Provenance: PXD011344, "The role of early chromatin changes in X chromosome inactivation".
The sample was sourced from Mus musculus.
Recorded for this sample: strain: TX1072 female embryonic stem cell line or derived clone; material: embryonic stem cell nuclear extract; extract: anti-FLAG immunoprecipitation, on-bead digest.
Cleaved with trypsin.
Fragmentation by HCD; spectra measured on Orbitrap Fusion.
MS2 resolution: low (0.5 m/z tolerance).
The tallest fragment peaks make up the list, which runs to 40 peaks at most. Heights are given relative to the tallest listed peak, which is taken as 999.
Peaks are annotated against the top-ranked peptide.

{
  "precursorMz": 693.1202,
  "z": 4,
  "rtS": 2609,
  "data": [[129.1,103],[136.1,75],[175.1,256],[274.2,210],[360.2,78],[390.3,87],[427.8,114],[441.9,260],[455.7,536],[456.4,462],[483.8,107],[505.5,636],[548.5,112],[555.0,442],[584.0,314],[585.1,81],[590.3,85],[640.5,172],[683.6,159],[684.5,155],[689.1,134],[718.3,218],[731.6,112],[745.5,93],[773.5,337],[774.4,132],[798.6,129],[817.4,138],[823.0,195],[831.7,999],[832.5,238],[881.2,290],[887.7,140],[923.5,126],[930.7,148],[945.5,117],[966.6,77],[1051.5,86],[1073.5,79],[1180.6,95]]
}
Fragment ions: imm(Y) (136.1), y1 (175.1), y3 (390.3), b7^2+ (455.7), b8^2+ (505.5), b9^2+ or y14^3+ (555.0), b13^2+ (731.6), a6 (745.5), b6 (773.5), b6 13C (774.4), y14^2+ (831.7), y15^2+ (881.2), y7 (923.5), y16^2+ (930.7), y8 (1051.5), y9 (1180.6)
Peptide candidates: {"ARVIWFHVVPAANKEQYEQLSQR": 0.99}
Calculated monoisotopic mass: 2768.4511 Da
Error: +0.2 ppm
Share of listed intensity explained: 53%
Protein match: Partitioning defective 3 homolog (Pard3, Q99NH2)
Location: 350-372
Species: Mus musculus
Measured neutral mass: 2768.452 Da